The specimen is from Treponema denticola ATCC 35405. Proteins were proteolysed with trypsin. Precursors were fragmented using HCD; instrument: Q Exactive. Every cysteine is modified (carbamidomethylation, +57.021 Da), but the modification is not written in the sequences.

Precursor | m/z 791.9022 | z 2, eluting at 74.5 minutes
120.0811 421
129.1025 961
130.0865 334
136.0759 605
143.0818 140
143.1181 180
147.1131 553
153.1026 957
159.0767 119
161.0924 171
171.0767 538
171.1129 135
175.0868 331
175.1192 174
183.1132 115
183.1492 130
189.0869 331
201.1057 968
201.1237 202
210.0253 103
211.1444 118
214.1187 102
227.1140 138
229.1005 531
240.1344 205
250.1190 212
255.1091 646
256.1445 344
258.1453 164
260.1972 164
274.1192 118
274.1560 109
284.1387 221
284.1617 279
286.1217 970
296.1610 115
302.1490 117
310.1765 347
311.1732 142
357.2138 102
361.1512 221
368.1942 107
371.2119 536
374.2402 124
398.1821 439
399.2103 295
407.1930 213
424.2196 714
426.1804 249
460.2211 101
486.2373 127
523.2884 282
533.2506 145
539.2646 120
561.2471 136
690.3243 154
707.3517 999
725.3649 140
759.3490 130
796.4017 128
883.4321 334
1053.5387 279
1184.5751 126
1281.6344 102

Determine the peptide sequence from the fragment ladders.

The precursor's neutral mass is 1581.790 Da, given m/z 791.9022 and charge 2+.

The y series is read from the C-terminus and starts from water plus a proton (19.018):
y1 147.1131: +128.0953 = K
y2 310.1765: +163.0634 = Y
y3 424.2196: +114.0431 = N
y4 523.2884: +99.0688 = V
y(n) 725.3649: +202.0765 = a gap that may be A + M, or D + S, or T + T (this step gives no order)
y(n) 796.4017: +71.0368 = A
y(n) 883.4321: +87.0304 = S
y(n) 1053.5387: +170.1066 = a gap that may be A + V, or G + L/I (this step gives no order)
y(n) 1184.5751: +131.0364 = M
y(n) 1281.6344: +97.0593 = P
Last y ion to MH+: 301.16 = an unresolved gap

What the steps support is <gap 301.16>PM<gap 170.1066>SA<gap 202.0765>VNYK; they leave the rest open.

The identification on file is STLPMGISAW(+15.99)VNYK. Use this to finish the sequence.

301.16 Da is STL, whose residues add up to 301.164.
170.1066 Da is GI, whose residues add up to 170.106.
202.0765 Da is W(+15.99), whose residues add up to 202.074.
Calculated mass 1581.786 Da; observed 1581.790 Da.

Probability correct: 90%
Peak identities: y_1+ +K at 147.1131 | y_2+ +Y at 310.1765 | y_3+ +N at 424.2196 | y_4+ +V at 523.2884 | y_5+ +W(+15.99) at 725.3649 | y_6+ +A at 796.4017 | y_7+ +S at 883.4321 | y_9+ +GI at 1053.5387 | y_10+ +M at 1184.5751 | y_11+ +P at 1281.6344 | b_2+ +ST at 189.0869 | y_1-H2O+ at 129.1025 | y_1-NH3+ at 130.0865 | y_3-NH3+ at 407.1930 | b_2-H2O+ at 171.0767 | b_3-H2O+ at 284.1617 | a_2+ at 161.0924 | GIS-H2O internal at 240.1344 | GIS internal at 258.1453 | PMG internal at 286.1217 | SAW(+15.99) internal at 361.1512 | SAW(+15.99)V internal at 460.2211 | PMGIS internal at 486.2373 | imm Y at 136.0759